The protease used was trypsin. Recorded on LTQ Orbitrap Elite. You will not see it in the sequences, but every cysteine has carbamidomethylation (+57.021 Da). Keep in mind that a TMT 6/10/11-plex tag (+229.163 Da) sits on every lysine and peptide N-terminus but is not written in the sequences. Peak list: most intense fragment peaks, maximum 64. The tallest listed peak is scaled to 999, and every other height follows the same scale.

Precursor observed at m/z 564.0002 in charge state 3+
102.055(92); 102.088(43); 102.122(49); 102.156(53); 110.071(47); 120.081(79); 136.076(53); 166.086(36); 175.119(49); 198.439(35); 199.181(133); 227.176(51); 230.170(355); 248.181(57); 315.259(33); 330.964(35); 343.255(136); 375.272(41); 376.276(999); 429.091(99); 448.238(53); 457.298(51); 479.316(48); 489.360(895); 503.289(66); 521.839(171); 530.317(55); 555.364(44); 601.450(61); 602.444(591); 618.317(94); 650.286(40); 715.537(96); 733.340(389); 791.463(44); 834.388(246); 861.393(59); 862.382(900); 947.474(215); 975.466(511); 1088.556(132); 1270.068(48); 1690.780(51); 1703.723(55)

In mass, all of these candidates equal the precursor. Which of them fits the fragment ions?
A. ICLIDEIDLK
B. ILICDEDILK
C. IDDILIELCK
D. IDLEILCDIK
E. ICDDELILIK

E fits best. Matched ions (b and y): 4 for A, 5 for B, 2 for C, 3 for D and 10 for E.

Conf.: 0.99
Assigned peaks: 376.276 -> y1+ +K, 489.360 -> y2+ +I, 602.444 -> y3+ +L, 343.255 -> b1+ +I, 503.289 -> b2+ +C, 618.317 -> b3+ +D, 733.340 -> b4+ +D, 862.382 -> b5+ +E, 975.466 -> b6+ +L, 1088.556 -> b7+ +I, 315.259 -> a1+, 834.388 -> a5+, 947.474 -> a6+, 199.181 -> internal LI-CO, 227.176 -> internal LI, 102.055 -> E immonium, 230.170 -> whole tag